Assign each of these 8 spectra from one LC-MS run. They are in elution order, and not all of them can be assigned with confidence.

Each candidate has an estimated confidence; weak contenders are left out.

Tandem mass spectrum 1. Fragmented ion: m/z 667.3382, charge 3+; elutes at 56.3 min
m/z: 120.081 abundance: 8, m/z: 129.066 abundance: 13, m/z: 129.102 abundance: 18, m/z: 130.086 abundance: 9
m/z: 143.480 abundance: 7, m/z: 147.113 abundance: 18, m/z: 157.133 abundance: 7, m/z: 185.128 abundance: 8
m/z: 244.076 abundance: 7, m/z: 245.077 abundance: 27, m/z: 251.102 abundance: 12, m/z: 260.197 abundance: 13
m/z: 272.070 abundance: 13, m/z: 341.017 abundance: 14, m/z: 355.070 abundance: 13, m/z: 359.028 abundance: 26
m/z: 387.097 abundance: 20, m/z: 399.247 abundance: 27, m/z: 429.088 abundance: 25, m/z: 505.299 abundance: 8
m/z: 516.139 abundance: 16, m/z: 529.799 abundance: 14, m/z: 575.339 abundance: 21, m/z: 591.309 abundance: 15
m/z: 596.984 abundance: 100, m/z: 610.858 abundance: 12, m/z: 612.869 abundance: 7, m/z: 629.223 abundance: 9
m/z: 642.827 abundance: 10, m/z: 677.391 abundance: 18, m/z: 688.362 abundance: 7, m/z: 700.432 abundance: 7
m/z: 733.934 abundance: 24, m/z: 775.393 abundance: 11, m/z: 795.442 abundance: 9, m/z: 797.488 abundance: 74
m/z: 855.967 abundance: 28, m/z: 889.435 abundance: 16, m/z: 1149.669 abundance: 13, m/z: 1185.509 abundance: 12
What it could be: {"EC(cam)DELEEK(cam)LPNAIAALK": "50%", "EC(cam)DELEE(cam)KLPNAIAALK": "20%"}
Labelled peaks, taking the likeliest candidate:
m/z 147.113: y1
m/z 260.197: y2
m/z 700.432: y7
m/z 797.488: y8
m/z 399.247: y8++
m/z 612.869: y11++
m/z 677.391: y12++
m/z 733.934: y13++
m/z 855.967: y15++
m/z 129.102: y1-H2O
m/z 130.086: y1-NH3
m/z 272.070: b2-H2O
m/z 387.097: b3-H2O
m/z 516.139: b4-H2O
m/z 629.223: b5-H2O
m/z 1185.509: b9-H2O
m/z 157.133: int. AI-CO
m/z 185.128: int. AI
m/z 245.077: int. DE

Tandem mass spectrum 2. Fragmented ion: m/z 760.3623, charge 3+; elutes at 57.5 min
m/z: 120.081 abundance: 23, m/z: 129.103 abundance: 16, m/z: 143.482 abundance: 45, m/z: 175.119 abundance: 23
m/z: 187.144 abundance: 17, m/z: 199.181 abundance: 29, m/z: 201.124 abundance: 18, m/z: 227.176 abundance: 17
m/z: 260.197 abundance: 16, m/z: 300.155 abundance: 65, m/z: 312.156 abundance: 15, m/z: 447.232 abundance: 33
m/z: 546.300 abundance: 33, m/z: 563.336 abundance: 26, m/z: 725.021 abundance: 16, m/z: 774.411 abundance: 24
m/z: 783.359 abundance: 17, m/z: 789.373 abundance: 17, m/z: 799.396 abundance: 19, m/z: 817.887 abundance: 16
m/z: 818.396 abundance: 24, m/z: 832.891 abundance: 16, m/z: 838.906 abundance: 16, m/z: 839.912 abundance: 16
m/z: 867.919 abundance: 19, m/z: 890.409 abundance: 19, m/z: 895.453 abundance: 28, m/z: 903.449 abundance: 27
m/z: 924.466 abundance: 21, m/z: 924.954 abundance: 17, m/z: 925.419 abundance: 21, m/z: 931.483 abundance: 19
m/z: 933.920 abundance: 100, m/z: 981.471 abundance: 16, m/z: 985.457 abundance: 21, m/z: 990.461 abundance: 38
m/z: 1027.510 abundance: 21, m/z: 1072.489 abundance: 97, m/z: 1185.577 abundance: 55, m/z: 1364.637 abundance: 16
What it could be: unidentified

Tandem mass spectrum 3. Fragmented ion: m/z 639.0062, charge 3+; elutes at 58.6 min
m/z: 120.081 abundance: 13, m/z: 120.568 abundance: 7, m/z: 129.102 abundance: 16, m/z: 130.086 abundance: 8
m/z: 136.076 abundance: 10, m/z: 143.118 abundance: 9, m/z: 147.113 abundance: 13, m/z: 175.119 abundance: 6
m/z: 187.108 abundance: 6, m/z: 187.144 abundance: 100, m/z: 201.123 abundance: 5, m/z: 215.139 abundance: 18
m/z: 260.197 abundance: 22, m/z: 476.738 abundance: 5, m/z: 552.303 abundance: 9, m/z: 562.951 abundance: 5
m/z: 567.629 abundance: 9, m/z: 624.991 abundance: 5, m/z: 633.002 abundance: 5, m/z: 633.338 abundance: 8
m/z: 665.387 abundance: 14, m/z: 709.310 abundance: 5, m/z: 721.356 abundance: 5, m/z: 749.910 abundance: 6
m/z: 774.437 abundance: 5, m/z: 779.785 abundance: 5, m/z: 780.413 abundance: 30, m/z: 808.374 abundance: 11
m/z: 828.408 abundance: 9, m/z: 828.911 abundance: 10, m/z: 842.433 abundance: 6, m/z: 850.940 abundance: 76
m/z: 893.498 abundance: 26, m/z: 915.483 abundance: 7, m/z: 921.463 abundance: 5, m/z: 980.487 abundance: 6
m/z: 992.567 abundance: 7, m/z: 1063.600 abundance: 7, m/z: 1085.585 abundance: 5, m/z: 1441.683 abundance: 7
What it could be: no peptide assigned

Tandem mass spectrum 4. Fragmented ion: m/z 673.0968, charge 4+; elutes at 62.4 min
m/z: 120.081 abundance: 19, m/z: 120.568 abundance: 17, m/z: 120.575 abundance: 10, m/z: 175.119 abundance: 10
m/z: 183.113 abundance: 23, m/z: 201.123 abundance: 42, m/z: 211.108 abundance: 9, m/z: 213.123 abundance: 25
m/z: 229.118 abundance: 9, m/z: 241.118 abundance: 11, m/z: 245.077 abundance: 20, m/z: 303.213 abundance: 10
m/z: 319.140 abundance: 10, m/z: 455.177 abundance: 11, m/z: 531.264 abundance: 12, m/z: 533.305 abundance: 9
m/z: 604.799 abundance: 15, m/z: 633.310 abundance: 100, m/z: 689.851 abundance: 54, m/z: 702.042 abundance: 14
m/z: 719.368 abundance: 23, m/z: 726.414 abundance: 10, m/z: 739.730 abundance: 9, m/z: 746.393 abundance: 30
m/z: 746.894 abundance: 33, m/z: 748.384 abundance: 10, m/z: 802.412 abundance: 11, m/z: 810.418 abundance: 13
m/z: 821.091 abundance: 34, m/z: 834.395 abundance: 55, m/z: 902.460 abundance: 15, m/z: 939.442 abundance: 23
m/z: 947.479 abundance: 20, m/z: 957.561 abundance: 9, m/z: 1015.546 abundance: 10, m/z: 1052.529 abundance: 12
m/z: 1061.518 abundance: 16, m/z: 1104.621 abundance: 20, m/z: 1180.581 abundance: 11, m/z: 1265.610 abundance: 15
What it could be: {"EVDEIN(deam)KQLQLLGFNIDADTEKR": "65%", "EVDEINKQ(deam)LQLLGFNIDADTEKR": "30%"}
Labelled peaks, taking the likeliest candidate:
m/z 175.119: y1
m/z 303.213: y2
m/z 533.305: y4
m/z 719.368: y6
m/z 834.395: y7
m/z 947.479: y8
m/z 1061.518: y9
m/z 531.264: y9++
m/z 604.799: y10++
m/z 1265.610: y11
m/z 633.310: y11++
m/z 689.851: y12++
m/z 746.393: y13++
m/z 810.418: y14++
m/z 702.042: y18+++
m/z 739.730: y19+++
m/z 821.091: y21+++
m/z 229.118: b2
m/z 211.108: b2-H2O
m/z 455.177: b4-H2O
m/z 939.442: b8-H2O
m/z 1052.529: b9-H2O
m/z 1180.581: b10-H2O
m/z 201.123: a2
m/z 245.077: int. DE
m/z 319.140: int. GFN
m/z 120.081: imm(F)
m/z 746.894: y13++ isotope

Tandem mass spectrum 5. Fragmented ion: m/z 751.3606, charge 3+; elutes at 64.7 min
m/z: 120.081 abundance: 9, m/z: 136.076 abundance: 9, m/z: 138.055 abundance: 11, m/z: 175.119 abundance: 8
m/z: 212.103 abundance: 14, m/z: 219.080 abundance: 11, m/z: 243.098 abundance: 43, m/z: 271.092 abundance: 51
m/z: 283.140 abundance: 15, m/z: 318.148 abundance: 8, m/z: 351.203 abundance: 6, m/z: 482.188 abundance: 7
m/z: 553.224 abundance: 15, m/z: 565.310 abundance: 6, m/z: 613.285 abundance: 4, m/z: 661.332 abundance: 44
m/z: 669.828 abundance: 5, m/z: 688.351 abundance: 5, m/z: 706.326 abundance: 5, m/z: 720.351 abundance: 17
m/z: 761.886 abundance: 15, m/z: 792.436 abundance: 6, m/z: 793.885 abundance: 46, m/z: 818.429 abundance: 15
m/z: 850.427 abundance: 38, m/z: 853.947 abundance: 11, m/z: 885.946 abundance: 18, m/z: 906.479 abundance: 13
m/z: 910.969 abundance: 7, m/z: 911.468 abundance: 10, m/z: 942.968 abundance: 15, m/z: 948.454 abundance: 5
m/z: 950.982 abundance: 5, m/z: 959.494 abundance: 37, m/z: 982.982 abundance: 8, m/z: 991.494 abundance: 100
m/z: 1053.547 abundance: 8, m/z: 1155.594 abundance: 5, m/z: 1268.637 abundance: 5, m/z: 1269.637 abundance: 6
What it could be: {"(+26)-EDPNALFTLFNDRIEEM(ox)R": "85%"}
Labelled peaks:
m/z 175.119: y1
m/z 613.285: y9++
m/z 669.828: y10++
m/z 720.351: y11++
m/z 793.885: y12++
m/z 850.427: y13++
m/z 885.946: y14++
m/z 942.968: y15++
m/z 991.494: y16++
m/z 661.332: y16+++
m/z 271.092: b2
m/z 482.188: b4
m/z 553.224: b5
m/z 688.351: y11-CH4SO++
m/z 761.886: y12-CH4SO++
m/z 818.429: y13-CH4SO++
m/z 853.947: y14-CH4SO++
m/z 910.969: y15-CH4SO++
m/z 959.494: y16-CH4SO++
m/z 982.982: y16-NH3++
m/z 243.098: a2
m/z 212.103: int. PN
m/z 283.140: int. PNA
m/z 120.081: imm(F)
m/z 911.468: y15-CH4SO++ isotope

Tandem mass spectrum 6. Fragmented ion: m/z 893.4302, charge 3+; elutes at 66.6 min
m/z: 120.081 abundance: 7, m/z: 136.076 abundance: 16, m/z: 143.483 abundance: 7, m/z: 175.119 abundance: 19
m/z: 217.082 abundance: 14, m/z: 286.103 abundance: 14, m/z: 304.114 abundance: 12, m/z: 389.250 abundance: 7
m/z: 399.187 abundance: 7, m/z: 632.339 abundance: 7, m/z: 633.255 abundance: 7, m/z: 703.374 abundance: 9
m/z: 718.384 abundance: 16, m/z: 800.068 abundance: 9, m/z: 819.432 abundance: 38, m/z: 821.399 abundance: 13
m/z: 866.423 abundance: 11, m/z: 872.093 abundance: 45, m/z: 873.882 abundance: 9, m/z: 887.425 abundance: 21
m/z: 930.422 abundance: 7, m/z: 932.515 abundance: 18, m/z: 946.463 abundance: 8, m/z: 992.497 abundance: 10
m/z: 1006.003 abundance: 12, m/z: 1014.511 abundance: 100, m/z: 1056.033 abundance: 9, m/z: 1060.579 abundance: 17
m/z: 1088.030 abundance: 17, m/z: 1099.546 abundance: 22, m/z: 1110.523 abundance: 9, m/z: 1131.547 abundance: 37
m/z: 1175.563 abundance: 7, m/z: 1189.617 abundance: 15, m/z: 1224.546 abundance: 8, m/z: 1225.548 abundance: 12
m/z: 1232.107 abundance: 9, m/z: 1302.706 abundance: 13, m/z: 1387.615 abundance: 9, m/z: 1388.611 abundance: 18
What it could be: none found

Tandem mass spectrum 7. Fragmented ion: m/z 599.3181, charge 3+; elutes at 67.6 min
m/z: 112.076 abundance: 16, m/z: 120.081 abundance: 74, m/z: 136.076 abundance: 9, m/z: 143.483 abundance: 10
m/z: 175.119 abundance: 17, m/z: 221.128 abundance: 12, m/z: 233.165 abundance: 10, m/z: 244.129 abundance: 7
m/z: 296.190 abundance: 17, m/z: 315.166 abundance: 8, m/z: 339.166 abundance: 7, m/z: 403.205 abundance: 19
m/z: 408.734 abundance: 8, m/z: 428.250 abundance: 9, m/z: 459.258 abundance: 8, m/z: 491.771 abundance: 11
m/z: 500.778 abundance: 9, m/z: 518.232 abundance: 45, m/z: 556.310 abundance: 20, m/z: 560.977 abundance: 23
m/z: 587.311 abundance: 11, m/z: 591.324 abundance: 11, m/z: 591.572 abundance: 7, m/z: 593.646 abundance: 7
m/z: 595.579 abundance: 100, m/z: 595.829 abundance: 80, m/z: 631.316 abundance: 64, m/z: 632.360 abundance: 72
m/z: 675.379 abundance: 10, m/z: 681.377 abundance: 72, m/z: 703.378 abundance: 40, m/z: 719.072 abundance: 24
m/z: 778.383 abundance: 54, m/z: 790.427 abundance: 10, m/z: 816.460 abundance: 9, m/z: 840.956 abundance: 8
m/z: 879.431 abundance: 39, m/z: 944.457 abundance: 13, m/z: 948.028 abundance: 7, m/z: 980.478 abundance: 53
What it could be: {"(fo)-KSAIQFLTTFLDNNR": "40%", "K(fo)SAIQFLTTFLDNNR": "30%", "KS(fo)AIQFLTTFLDNNR": "20%"}
Labelled peaks, taking the likeliest candidate:
m/z 175.119: y1
m/z 403.205: y3
m/z 518.232: y4
m/z 631.316: y5
m/z 778.383: y6
m/z 879.431: y7
m/z 980.478: y8
m/z 244.129: b2
m/z 315.166: b3
m/z 428.250: b4
m/z 556.310: b5
m/z 703.378: b6
m/z 816.460: b7
m/z 408.734: b7++
m/z 459.258: b8++
m/z 500.778: b9-H2O++
m/z 675.379: a6
m/z 593.646: p-NH3+++
m/z 120.081: imm(F)

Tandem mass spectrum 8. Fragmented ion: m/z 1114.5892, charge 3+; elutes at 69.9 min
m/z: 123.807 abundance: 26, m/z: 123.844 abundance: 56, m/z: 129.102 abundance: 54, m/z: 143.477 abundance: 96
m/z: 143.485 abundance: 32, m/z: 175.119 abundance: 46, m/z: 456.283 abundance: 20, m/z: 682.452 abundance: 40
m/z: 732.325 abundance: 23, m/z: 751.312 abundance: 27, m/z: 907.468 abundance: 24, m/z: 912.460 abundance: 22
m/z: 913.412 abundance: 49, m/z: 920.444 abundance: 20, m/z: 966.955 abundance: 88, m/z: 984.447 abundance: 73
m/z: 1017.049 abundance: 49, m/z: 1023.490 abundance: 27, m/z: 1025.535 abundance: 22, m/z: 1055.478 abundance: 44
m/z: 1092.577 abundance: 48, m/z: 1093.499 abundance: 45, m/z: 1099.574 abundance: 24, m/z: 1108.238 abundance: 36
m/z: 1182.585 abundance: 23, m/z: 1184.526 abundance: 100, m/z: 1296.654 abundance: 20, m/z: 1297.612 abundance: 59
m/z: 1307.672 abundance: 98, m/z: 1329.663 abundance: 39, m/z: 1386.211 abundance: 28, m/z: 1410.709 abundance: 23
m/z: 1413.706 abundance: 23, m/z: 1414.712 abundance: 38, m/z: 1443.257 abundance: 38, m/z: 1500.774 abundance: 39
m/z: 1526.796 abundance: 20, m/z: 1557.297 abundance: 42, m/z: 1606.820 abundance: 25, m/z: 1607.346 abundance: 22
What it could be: {"KVIDLIVQELAQFYKEDPNALFTLFNDR with an M+2 precursor": "90%"}
Labelled peaks:
m/z 175.119: y1
m/z 912.460: y7
m/z 1025.535: y8
m/z 1307.672: y11
m/z 1329.663: y22++
m/z 1386.211: y23++
m/z 456.283: b4
m/z 682.452: b6
m/z 1017.049: b17++

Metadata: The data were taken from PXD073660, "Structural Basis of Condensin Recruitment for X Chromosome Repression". Organism of origin: Caenorhabditis elegans. The study asks how the C. elegans dosage compensation condensin IDC is recruited to the X chromosomes and identifies SDC-3 as an adaptor binding the DPY-27 elbow. Purified recombinant condensin IDC subcomplexes and SDC-3 fragments were cross-linked with BS3 and analysed by cross-linking mass spectrometry to support cryo-EM structural modelling. Recombinant proteins cross-linked with 0.5 mM BS3, cross-linked bands excised from SDS-PAGE, in-gel trypsin digest; Vanquish Neo with 50 cm µPAC Neo column, 60 min gradient; Orbitrap Ascend DDA, stepped HCD. Sample conditions: treatment: BS3 cross-linking; dose: 0.5 mM BS3; extract: in-gel trypsin digest of cross-linked bands. Peptides were generated by digestion with trypsin. The instrument was Orbitrap Ascend.